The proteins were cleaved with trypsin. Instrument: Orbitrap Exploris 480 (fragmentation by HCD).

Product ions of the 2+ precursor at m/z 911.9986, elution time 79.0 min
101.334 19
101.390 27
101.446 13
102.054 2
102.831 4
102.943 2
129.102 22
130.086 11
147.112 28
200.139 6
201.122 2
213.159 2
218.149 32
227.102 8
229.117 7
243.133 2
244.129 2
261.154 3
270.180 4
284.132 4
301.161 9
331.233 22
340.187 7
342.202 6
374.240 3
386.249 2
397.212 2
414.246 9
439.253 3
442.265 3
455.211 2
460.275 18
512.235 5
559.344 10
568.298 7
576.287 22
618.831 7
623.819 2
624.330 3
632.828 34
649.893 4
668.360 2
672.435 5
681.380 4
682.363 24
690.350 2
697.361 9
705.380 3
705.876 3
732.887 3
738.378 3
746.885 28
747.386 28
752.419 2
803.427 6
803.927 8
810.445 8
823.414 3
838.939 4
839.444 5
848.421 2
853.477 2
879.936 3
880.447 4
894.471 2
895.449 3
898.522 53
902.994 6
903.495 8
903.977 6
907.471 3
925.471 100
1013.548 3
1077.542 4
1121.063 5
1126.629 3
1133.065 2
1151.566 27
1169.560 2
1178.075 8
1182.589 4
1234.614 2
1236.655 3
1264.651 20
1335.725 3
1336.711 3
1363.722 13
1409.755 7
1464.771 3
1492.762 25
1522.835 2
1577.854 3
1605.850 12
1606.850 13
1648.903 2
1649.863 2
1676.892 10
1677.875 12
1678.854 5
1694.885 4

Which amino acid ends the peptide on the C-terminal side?
K (lysine).

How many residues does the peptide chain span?
The peptide is 17 residues long.

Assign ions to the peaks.
147.112 y_1; 218.149 y_2; 331.233 y_3; 460.275 y_4; 559.344 y_5; 898.522 y_8; 1013.548 y_9; 1126.629 y_10; 1409.755 y_13; 705.380 y_13 2+; 1522.835 y_14; 301.161 b_3; 414.246 b_4; 697.361 b_7; 810.445 b_8; 925.471 b_9; 1151.566 b_11; 576.287 b_11 2+; 1264.651 b_12; 632.828 b_12 2+; 1363.722 b_13; 682.363 b_13 2+; 1492.762 b_14; 746.885 b_14 2+; 1605.850 b_15; 803.427 b_15 2+; 1676.892 b_16; 838.939 b_16 2+; 129.102 y_1-H2O; 130.086 y_1-NH3; 200.139 y_2-H2O; 201.122 y_2-NH3; 442.265 y_4-H2O; 284.132 b_3-NH3; 623.819 b_12-H2O 2+; 738.378 b_14-NH3 2+; 386.249 a_4; 1236.655 a_12; 1335.725 a_13; 1464.771 a_14; 1577.854 a_15; 902.994 p-H2O 2+; 213.159 internal IV; 227.102 internal PE; 229.117 internal LD; 243.133 internal EL; 340.187 internal PEI; 342.202 internal EIV; 439.253 internal PEIV; 455.211 internal ELDP; 512.235 internal PGELD; 568.298 internal PEIVE; 681.380 internal PEIVEL; 102.054 E immonium; 705.876 y_13 2+ 13C; 747.386 b_14 2+ 13C; 803.927 b_15 2+ 13C; 839.444 b_16 2+ 13C; 903.495 p-H2O 2+ 13C; 1606.850 b_15 13C

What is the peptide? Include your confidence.
SGRLPGELDPEIVELAK
Conf.: high, 99%
Next best: none